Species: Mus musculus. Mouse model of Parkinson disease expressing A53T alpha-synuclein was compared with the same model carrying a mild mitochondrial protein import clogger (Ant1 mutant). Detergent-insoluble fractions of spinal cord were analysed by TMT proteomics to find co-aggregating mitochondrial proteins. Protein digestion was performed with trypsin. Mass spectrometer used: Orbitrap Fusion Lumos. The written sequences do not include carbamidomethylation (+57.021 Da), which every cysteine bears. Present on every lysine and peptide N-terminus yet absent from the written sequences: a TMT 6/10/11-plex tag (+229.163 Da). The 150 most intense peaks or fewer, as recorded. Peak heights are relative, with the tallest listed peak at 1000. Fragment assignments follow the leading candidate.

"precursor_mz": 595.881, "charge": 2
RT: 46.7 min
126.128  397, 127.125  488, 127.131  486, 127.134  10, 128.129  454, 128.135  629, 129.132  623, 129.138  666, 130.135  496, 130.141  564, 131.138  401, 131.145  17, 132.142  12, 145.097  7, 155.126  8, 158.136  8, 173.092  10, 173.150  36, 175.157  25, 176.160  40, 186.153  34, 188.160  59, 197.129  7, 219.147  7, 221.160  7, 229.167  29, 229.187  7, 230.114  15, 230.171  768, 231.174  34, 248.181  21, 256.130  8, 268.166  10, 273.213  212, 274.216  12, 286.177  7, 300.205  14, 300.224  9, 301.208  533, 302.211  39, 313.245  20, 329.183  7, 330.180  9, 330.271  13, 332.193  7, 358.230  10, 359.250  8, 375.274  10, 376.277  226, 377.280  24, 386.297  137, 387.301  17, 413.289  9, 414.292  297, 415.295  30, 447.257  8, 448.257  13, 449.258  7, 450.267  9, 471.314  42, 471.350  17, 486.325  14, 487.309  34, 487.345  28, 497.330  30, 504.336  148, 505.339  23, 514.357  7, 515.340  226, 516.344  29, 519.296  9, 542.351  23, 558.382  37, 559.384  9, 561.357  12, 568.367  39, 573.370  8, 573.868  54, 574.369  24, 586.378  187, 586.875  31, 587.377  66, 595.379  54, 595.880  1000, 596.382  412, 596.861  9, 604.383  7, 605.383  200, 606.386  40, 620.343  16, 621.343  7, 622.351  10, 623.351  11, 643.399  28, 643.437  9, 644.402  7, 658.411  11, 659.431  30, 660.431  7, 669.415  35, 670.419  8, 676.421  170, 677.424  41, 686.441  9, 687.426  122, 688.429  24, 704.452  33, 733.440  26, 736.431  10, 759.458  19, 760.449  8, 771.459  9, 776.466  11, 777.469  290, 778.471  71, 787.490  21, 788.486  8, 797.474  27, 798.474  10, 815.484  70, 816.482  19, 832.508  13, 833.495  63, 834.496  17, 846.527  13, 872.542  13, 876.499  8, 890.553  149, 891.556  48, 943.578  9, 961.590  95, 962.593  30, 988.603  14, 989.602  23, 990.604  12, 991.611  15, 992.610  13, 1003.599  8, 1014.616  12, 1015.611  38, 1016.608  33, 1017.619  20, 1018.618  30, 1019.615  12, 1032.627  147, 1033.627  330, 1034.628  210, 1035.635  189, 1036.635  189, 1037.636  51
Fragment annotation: 376.277 (y1 +K); 504.336 (y2 +Q); 605.383 (y3 +T); 676.421 (y4 +A); 777.469 (y5 +T); 890.553 (y6 +I); 301.208 (b1 +A); 414.292 (b2 +I); 515.340 (b3 +T); 586.378 (b4 +A); 687.426 (b5 +T); 815.484 (b6 +Q); 359.250 (y1-NH3); 486.325 (y2-H2O); 487.309 (y2-NH3); 587.377 (y3-H2O); 658.411 (y4-H2O); 759.458 (y5-H2O); 760.449 (y5-NH3); 872.542 (y6-H2O); 497.330 (b3-H2O); 568.367 (b4-H2O); 669.415 (b5-H2O); 797.474 (b6-H2O); 273.213 (a1); 386.297 (a2); 487.345 (a3); 558.382 (a4); 659.431 (a5); 787.490 (a6); 595.880 (prec++); 145.097 (internal TA-CO); 173.092 (internal TA); 230.114 (internal TQ); 268.166 (internal ITA-H2O); 286.177 (internal ITA); 230.171 (cleaved tag); 126.128 (reporter ion); 127.125 (reporter ion); 127.131 (reporter ion); 127.134 (reporter ion); 128.129 (reporter ion); 128.135 (reporter ion); 129.132 (reporter ion); 129.138 (reporter ion); 130.135 (reporter ion); 130.141 (reporter ion); 131.138 (reporter ion); 131.145 (reporter ion); 132.142 (reporter ion iso1); 231.174 (cleaved tag iso1); 274.216 (a1 iso1); 302.211 (b1 iso1); 377.280 (y1 iso1); 387.301 (a2 iso1); 415.295 (b2 iso1); 505.339 (y2 iso1); 516.344 (b3 iso1); 559.384 (a4 iso1); 596.382 (prec++ iso1); 606.386 (y3 iso1); 660.431 (a5 iso1); 670.419 (b5-H2O iso1); 677.424 (y4 iso1); 688.429 (b5 iso1); 778.471 (y5 iso1); 788.486 (a6 iso1); 798.474 (b6-H2O iso1); 816.482 (b6 iso1); 891.556 (y6 iso1)
Candidate sequences:
1. AITATQK, probability 99%
Mods: only the fixed ones
Calculated mass: 1189.7436 Da
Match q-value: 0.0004
Observed mass: 1189.747 Da
Cleavage: one end was not made by the enzyme